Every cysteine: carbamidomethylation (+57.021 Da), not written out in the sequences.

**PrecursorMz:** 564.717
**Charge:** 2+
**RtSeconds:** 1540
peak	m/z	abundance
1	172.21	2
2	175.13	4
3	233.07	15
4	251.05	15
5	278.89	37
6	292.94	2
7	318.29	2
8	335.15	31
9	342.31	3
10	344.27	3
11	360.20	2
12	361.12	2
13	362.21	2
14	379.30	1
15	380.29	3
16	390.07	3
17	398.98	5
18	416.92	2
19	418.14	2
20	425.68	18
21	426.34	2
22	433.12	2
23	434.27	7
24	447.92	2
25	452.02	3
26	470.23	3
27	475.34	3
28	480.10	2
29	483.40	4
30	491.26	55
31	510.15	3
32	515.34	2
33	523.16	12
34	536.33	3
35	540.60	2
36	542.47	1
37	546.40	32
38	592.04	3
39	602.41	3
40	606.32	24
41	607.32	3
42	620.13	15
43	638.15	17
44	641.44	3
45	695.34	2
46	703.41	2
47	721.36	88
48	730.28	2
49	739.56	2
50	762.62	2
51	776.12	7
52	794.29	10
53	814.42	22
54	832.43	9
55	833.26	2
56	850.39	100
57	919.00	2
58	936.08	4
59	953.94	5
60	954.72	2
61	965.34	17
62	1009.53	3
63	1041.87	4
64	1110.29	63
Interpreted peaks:
* 175.13 = y_1
* 335.15 = y_2
* 434.27 = y_3
* 491.26 = y_4
* 606.32 = y_5
* 721.36 = y_6
* 361.12 = y_6(2+)
* 850.39 = y_7
* 425.68 = y_7(2+)
* 965.34 = y_8
* 483.40 = y_8(2+)
* 523.16 = b_4
* 638.15 = b_5
* 794.29 = b_7
* 703.41 = y_6-H2O
* 390.07 = b_3-H2O
* 620.13 = b_5-H2O
* 251.05 = a_2
* 380.29 = a_3
* 607.32 = y_5 13C
Suggested sequence: YDEN[Deamidated]DGVCR (confidence 0.99)
Chemical formula: C44H65N13O20S; Calculated monoisotopic mass: 1127.4190 Da; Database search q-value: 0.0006; From protein: Spider silk-constituting element SpiCE-NMa2A4 (SpiCE-NMa2A4, A0A8X6UKR5); Location: 239-247

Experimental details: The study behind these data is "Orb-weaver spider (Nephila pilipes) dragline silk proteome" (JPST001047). organism=Nephila pilipes. Sample details: material: dragline silk. Digested with trypsin. Measured on LTQ Orbitrap. Fragment tolerance: 0.5 m/z.